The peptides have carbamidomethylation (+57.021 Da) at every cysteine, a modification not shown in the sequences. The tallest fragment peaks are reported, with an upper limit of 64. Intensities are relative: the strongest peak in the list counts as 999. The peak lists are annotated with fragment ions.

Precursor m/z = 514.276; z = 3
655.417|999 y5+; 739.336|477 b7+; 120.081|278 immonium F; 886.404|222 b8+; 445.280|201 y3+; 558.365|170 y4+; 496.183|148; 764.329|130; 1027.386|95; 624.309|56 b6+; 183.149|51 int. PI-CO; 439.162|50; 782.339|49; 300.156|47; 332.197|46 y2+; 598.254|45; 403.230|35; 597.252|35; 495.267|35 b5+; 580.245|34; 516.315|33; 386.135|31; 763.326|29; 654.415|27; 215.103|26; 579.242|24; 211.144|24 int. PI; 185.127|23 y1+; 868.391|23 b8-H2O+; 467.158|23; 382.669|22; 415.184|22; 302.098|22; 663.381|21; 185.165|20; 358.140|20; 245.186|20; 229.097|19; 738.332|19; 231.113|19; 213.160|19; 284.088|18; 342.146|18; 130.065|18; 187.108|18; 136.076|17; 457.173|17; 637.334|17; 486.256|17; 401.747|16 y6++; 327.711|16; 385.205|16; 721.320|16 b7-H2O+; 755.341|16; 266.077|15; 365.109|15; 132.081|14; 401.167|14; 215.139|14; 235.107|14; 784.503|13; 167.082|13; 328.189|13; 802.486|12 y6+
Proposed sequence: K[+8.0142]AESAEDFPILFR[+10.0083]
Match probability: 99%
Competing matches: nothing close
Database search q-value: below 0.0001 | Species: Homo sapiens | Neutral mass: 1539.806 Da | Stretches of unproven order: K1-A5

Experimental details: The sample comes from Homo sapiens. The peptides come from proteins digested with trypsin. Acquisition was done on Orbitrap Fusion Lumos. Peaks come from MaxQuant's processed lists, in which most multiply charged fragments are given as 1+.